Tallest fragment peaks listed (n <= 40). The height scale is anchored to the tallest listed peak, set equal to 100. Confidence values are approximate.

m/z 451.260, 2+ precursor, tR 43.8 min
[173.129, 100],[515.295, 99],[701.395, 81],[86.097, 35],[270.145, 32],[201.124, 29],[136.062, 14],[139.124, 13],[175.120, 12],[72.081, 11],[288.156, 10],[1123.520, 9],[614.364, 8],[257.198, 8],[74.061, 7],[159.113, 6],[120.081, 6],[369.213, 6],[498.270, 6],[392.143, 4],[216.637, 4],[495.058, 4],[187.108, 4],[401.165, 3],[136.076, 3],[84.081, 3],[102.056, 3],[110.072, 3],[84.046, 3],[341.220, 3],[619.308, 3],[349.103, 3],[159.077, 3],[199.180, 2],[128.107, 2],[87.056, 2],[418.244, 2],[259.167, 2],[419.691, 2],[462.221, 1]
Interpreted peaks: 175.120 = y1 +R, 418.244 = y4 +TAA, 515.295 = y5 +P, 614.364 = y6 +V, 701.395 = y7 +S, 201.124 = b2 +SI, 288.156 = b3 +S, 498.270 = y5-NH3, 270.145 = b3-H2O, 369.213 = b4-H2O, 173.129 = a2, 159.113 = internal SV-CO, 187.108 = internal SV, 72.081 = immonium V, 74.061 = immonium T, 86.097 = immonium L/I
Proposed sequence: SISVPTAAR
P(correct): 0.99
Elemental formula: C38H68N12O13; Calculated mass: 900.5029 Da; Matched intensity: 81%; Bonds covered: 5 of 8; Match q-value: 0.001; From protein: Host cell factor 1 (HCFC1, P51610); Position in protein: 471-479; Protein's organism: Homo sapiens

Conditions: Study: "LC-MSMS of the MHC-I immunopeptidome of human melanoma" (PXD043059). Sampled organism(s): Homo sapiens. Digestion: none; peptides measured without protease treatment. Mass spectrometer used: orbitrap.